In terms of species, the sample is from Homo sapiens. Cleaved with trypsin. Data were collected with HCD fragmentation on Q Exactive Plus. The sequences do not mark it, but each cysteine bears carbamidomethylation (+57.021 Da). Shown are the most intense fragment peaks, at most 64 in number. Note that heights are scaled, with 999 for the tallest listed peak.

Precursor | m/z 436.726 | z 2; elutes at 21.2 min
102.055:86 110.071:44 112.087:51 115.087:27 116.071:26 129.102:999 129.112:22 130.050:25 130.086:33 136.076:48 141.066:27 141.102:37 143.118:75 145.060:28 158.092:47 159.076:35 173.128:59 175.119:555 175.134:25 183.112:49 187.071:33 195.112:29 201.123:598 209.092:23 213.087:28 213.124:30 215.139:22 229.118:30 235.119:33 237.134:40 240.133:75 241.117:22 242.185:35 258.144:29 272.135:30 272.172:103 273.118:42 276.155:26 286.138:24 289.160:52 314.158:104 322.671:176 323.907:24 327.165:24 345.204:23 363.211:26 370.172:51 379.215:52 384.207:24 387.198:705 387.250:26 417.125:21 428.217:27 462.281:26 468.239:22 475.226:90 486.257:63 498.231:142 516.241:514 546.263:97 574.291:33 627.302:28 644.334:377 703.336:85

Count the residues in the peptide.
Residues: 7.

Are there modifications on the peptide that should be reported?
No, none to report.

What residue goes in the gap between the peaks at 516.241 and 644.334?
Measured gap 128.093 versus residue mass 128.095: a match to lysine (K).

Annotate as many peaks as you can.
175.119 y1+ +R
387.198 y3+ +PD
516.241 y4+ +E
644.334 y5+ +K
322.671 y5++
379.215 y6++ +L
229.118 b2+ +DL
486.257 b4+ +KE
158.092 y1-NH3+
272.135 y2-H2O+
273.118 y2-NH3+
370.172 y3-NH3+
498.231 y4-H2O+
627.302 y5-NH3+
314.158 y5-NH3++
468.239 b4-H2O+
235.119 b4-NH3++
201.123 a2+
428.217 p-NH3++
213.087 int PD
240.133 int KE-H2O
242.185 int LK
258.144 int KE
102.055 imm(E)
112.087 imm(R-NH3)
129.112 imm(R)

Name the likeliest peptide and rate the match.
DLKEPDR (near certain)

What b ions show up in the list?
b2 and b4.

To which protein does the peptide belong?
Squalene monooxygenase (SQLE, Q14534), residues 155 to 161.

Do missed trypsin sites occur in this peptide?
The peptide has 1, after K3.

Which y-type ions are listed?
y1, y3, y4, y5 and y6.